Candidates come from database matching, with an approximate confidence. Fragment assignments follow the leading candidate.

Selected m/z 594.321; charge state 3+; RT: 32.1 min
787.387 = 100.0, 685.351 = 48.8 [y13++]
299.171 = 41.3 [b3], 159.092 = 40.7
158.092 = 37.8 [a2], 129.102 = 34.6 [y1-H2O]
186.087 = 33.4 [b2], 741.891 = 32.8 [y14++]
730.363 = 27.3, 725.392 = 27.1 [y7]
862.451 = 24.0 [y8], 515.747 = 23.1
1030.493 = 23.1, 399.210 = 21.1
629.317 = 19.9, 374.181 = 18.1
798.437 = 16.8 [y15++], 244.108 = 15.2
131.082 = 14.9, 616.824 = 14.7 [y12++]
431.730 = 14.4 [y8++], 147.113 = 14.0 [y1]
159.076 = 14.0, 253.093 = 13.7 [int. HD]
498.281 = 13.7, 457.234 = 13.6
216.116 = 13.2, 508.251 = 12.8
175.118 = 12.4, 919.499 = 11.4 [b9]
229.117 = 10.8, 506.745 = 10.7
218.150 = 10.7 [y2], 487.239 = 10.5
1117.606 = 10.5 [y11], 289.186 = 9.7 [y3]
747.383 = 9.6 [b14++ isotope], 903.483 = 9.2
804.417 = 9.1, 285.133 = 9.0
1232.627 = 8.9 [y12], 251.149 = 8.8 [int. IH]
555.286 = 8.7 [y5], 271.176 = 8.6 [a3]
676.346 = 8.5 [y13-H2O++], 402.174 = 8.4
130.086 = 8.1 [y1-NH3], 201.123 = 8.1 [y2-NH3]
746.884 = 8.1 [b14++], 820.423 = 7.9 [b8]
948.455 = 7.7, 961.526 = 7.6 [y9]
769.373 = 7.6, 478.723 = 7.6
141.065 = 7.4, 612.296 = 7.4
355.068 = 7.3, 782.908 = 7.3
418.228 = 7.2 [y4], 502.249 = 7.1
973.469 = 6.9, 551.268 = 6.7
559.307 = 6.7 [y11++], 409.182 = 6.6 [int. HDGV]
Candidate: NALIHDGVVHGLHEAAK
Confidence: 99%
Mods: none
Molecular formula: C78H125N25O23
Matched intensity: 49%
Taxon: Nasonia vitripennis
Neutral mass: 1779.941 Da
Probable second peptide in the scan: SAGWGTMVSHR (2+, m/z 594.78): b2 159.076, y1 175.118, y3 399.210, b4 402.174, y5 629.317, y6 730.363, y7 787.387, y8 973.469, y9 1030.493

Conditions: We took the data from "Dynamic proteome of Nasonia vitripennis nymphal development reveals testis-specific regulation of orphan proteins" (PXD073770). The origin of the sample is Nasonia vitripennis. Protease used: trypsin. Data were collected on Q Exactive HF.